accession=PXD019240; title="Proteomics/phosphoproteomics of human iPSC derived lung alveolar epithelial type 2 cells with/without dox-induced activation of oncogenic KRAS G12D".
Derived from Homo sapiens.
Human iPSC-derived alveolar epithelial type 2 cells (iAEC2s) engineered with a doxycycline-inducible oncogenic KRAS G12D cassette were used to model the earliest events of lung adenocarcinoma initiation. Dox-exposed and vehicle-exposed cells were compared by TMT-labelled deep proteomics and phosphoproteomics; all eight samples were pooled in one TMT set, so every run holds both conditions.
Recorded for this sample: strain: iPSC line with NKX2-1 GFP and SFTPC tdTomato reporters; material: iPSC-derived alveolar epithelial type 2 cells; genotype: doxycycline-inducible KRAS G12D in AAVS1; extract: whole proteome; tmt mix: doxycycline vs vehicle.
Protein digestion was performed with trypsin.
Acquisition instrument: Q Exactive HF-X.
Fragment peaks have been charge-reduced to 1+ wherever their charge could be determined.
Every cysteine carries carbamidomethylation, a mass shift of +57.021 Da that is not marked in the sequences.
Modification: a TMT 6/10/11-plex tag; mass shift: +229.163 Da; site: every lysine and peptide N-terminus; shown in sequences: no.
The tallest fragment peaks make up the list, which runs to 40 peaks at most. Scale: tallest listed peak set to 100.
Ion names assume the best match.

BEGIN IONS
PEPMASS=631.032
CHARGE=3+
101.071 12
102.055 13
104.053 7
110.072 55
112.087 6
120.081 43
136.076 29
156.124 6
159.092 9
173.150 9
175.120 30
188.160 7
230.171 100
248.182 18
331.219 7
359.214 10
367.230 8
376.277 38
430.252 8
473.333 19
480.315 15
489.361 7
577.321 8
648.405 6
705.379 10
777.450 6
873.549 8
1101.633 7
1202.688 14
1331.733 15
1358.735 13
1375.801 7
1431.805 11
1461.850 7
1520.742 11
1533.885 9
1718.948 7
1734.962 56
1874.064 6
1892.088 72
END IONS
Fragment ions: y1 = 175.120; y5 = 873.549; y10 = 1461.850; b1 = 359.214; b2 = 430.252; b3 = 577.321; b4 = 705.379; b8 = 1375.801; a1 = 331.219; imm(Q) = 101.071; imm(E) = 102.055; imm(R-NH3) = 112.087; imm(F) = 120.081; whole tag = 230.171
Interpretation: EAFQALEKLNNR
Probability: 99%
Other possibilities: nothing close
Modified residues: only the fixed ones; Calculated monoisotopic mass: 1890.0729 Da; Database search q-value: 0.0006; Taxon: Homo sapiens; Measured neutral mass: 1890.074 Da; Order not fixed by the main ion series: A5-E7, L9-N11